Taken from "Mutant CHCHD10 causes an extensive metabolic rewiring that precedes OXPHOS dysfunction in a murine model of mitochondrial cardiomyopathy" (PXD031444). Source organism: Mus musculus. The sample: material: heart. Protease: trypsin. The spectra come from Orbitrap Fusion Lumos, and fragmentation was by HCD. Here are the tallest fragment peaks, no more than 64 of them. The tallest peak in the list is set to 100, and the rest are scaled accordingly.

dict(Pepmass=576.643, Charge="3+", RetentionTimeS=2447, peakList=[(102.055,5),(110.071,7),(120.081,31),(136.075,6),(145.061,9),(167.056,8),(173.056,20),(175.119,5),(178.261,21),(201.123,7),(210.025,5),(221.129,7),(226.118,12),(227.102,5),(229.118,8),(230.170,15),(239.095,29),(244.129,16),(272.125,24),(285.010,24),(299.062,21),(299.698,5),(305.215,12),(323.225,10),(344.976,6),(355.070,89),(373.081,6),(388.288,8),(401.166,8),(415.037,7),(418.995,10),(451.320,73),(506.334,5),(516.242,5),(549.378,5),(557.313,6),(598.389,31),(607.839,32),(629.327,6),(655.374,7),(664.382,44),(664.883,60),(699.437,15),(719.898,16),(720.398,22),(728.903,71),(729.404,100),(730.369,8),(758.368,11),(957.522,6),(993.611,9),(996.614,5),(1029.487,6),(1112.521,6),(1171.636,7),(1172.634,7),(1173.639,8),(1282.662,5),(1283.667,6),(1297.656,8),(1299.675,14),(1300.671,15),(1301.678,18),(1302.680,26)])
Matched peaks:
  451.320 y1 +K(tmtpro)
  598.389 y2 +F
  299.698 y2(2+)
  699.437 y3 +T
  957.522 y5 +EE
  557.313 y6(2+) +R
  607.839 y7(2+) +T
  664.382 y8(2+) +L
  728.903 y9(2+) +E
  173.056 b2 +DG
  272.125 b3 +V
  401.166 b4 +E
  1029.487 b9
  655.374 y8-H2O(2+)
  719.898 y9-H2O(2+)
  1112.521 b10-H2O
  145.061 a2
  244.129 a3
  201.123 VE-CO internal
  229.118 VE internal
  516.242 TREE internal
  102.055 immonium E
  120.081 immonium F
  305.215 whole tag
  664.883 y8(2+)+i
  720.398 y9-H2O(2+)+i
  729.404 y9(2+)+i
Best candidate: DGVELTREETFK(tmtpro) (very strong)
PTMs: a TMTpro tag on K12; Elemental formula: C69[13C]7H123N17[15N]2O26; Theoretical neutral mass: 1726.9062 Da; Share of listed intensity explained: 58%; Backbone bonds with an ion: 9 of 11; From protein: Myosin-binding protein C, cardiac-type (Mybpc3, O70468); Location: 485-496; Taxon: Mus musculus; Order not fixed by the main ion series: D1-G2